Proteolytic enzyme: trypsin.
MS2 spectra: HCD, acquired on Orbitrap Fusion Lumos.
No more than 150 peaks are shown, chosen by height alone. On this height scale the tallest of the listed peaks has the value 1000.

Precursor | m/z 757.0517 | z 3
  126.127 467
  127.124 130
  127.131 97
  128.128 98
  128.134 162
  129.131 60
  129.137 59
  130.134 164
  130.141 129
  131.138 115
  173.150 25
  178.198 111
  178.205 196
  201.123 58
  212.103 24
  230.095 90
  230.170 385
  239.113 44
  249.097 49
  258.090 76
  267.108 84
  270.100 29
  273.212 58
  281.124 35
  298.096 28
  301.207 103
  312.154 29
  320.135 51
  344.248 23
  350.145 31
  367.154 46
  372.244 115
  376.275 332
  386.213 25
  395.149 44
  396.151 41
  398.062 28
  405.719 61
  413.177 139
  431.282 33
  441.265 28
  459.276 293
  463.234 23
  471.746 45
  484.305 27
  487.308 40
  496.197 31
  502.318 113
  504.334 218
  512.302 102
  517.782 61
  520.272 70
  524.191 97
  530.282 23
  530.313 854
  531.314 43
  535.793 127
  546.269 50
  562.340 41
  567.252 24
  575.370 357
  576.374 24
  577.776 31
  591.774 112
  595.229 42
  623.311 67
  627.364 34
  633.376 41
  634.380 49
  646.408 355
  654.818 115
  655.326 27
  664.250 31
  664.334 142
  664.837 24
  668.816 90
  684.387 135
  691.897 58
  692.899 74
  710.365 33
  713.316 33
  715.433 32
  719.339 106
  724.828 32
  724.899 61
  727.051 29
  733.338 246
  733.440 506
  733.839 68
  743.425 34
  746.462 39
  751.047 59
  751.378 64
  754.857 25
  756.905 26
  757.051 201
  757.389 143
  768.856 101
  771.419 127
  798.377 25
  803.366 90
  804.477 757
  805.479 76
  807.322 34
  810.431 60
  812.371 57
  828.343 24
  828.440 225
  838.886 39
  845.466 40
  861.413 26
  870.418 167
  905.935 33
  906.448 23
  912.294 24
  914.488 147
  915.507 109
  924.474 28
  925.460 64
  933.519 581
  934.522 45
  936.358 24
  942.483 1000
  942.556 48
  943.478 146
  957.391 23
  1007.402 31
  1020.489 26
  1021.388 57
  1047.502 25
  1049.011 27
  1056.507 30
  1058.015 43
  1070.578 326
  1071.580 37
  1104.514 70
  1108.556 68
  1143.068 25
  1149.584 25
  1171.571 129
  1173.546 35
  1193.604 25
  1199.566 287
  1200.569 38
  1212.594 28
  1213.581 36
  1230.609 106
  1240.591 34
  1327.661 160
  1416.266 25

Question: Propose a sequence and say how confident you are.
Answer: (tmt)-AASAPGSGNPC(cam)HEASAAQK(tmt) - near certain

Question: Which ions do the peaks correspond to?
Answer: 126.127 is reporter; 127.124 is reporter; 127.131 is reporter; 128.128 is reporter; 128.134 is reporter; 129.131 is reporter; 129.137 is reporter; 130.134 is reporter; 130.141 is reporter; 131.138 is reporter; 212.103 is int. NP; 230.095 is int. PC(cam)-CO; 230.170 is whole tag; 239.113 is int. HE-CO; 249.097 is int. HE-H2O; 258.090 is int. PC(cam); 267.108 is int. HE; 270.100 is int. C(cam)H-CO; 273.212 is a1+; 298.096 is int. C(cam)H; 301.207 is b1+; 344.248 is a2+; 372.244 is b2+; 376.275 is y1+; 395.149 is int. PC(cam)H; 413.177 is int. PGSGN; 431.282 is a3+; 441.265 is b3-H2O+; 459.276 is b3+; 487.308 is y2-NH3+; 502.318 is a4+; 504.334 is y2+; 512.302 is b4-H2O+; 524.191 is int. PC(cam)HE; 530.313 is b4+; 531.314 is b4+ 13C; 535.793 is y8++; 575.370 is y3+; 576.374 is y3+ 13C; 595.229 is int. PC(cam)HEA; 627.364 is b5+; 646.408 is y4+; 664.334 is y10++; 664.837 is y10++ 13C; 668.816 is b12++; 684.387 is b6+; 715.433 is y5-H2O+; 724.828 is b13-NH3++; 733.338 is b13++; 733.440 is y5+; 733.839 is b13++ 13C; 743.425 is a7+; 751.047 is prec-H2O+++; 751.378 is prec-H2O+++ 13C; 757.051 is prec+++; 757.389 is prec+++ 13C; 768.856 is b14++; 771.419 is b7+; 803.366 is b15-H2O++; 804.477 is y6+; 805.479 is y6+ 13C; 810.431 is b8-H2O+; 812.371 is b15++; 828.440 is b8+; 838.886 is b16-H2O++; 861.413 is y15-H2O++; 870.418 is y15++; 905.935 is y16++; 914.488 is a9+; 915.507 is y7-H2O+; 924.474 is b9-H2O+; 925.460 is b9-NH3+; 933.519 is y7+; 934.522 is y7+ 13C; 942.483 is b9+; 943.478 is b9+ 13C; 1070.578 is y8+; 1071.580 is y8+ 13C; 1171.571 is a11+; 1199.566 is b11+; 1200.569 is b11+ 13C; 1212.594 is y9-H2O+; 1213.581 is y9-NH3+; 1230.609 is y9+; 1327.661 is y10+

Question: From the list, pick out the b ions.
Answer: b1, b2, b3, b4, b5, b6, b7, b8, b9, b11, b12, b13, b14 and b15.

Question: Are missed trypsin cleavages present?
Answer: Zero missed sites.